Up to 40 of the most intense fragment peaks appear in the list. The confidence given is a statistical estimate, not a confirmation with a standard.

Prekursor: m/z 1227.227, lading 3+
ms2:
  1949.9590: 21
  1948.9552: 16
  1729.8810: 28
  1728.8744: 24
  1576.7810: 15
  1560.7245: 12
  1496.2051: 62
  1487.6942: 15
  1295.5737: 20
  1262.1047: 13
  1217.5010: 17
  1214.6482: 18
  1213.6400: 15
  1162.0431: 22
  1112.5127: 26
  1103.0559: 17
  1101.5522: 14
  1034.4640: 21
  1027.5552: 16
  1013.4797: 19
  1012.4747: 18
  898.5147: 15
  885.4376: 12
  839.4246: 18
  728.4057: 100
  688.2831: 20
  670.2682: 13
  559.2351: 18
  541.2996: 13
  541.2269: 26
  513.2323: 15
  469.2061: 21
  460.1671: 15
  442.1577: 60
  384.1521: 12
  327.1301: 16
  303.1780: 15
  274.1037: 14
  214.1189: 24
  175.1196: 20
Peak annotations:
| m/z | ion |
|---|---|
| 175.1196 | y1 |
| 303.1780 | y3 |
| 728.4057 | y7 |
| 898.5147 | y9 |
| 1027.5552 | y10 |
| 1213.6400 | y11 |
| 1576.7810 | y14 |
| 839.4246 | y15²⁺ |
| 1012.4747 | y18²⁺ |
| 1112.5127 | y20²⁺ |
| 1162.0431 | y21²⁺ |
| 1262.1047 | y23²⁺ |
| 1496.2051 | y27²⁺ |
| 1560.7245 | y28²⁺ |
| 274.1037 | b3 |
| 460.1671 | b5 |
| 559.2351 | b6 |
| 688.2831 | b7 |
| 1487.6942 | y27-NH3²⁺ |
| 327.1301 | b4-H2O |
| 442.1577 | b5-H2O |
| 541.2269 | b6-H2O |
| 670.2682 | b7-H2O |
| 469.2061 | EPNQ internal |
| 1214.6482 | y11+i |
Possible identities:
* EGSADVEPNQESLVAEAC[+57.0215]DTPEHWEAVPQSLAGR isolated at M+1, probability 0.90
Precursor neutral mass: 3678.659 Da (M+1 peak)

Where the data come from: Species sampled: Homo sapiens. The sample: material: bladder tissue; method: LC-MS/MS, Q Exactive HF. The digest was prepared with trypsin. The spectra were recorded with HCD fragmentation.